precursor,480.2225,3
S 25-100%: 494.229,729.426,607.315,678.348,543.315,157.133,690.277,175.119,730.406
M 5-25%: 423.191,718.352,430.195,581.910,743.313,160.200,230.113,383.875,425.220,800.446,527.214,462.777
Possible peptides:
  TQEAMEAALAM[Oxidation]EK - 99%
Molecular formula: C58H99N15O23S2
Calculated mass: 1437.6480 Da
Precursor mass error: -1.6 ppm
Intensity explained: 52%
Backbone bonds with an ion: 7 of 12
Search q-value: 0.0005
Matched peaks:
230.113: b2
423.191: y3
430.195: b4
494.229: y4
543.315: y5-CH4SO
607.315: y5
678.348: y6
690.277: b6
743.313: b7-H2O

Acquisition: Material from Mus musculus was analysed. Digestion: trypsin. Instrument: Orbitrap Exploris 480 (fragmentation by HCD).